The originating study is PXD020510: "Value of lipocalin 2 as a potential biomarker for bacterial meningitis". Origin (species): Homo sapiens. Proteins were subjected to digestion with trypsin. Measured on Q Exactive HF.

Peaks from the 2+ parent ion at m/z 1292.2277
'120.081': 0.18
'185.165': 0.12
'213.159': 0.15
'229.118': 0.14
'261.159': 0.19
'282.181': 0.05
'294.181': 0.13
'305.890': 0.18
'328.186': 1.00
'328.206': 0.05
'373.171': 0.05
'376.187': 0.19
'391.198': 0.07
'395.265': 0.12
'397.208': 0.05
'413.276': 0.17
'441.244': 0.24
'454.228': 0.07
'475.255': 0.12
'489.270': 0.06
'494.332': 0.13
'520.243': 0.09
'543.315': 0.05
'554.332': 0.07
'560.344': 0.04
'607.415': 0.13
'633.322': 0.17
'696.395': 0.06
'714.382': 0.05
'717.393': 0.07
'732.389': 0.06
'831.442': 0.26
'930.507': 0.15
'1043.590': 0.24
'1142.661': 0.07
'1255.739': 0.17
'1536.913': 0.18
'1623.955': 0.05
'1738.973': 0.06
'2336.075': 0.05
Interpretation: IVDLFSGLDSPAILVLVNYIFFK - 0.99
Mods: none | Chemical formula: C127H195N25O32 | Calculated mass: 2582.4400 Da | Precursor error: +0.3 ppm | Share of listed intensity explained: 81% | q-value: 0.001 | Source protein: Corticosteroid-binding globulin (SERPINA6, P08185) | Protein positions: 182-204 | Organism: Homo sapiens | Neutral mass: 2582.441 Da | Order not shown by the fragments: I1-V2, L4-G7, P11-I13, F22-K23
Labelled peaks:
b3+: 328.186
y6+: 831.442
y3+: 441.244
y8+: 1043.590
internal DLF: 376.187
internal LF: 261.159
y13+: 1536.913
imm(F): 120.081
y10+: 1255.739
b2+: 213.159
y7+: 930.507
internal DL: 229.118
y2+: 294.181
internal PAILV: 494.332
internal PAILVL: 607.415
internal PAIL: 395.265
internal VDLF: 475.255
a2+: 185.165
y5+: 717.393
y9+: 1142.661
y4+: 554.332
internal NYI: 391.198
y15+: 1738.973
b7+: 732.389
internal SGLD: 373.171
y14+: 1623.955
internal PAI: 282.181
b7-H2O+: 714.382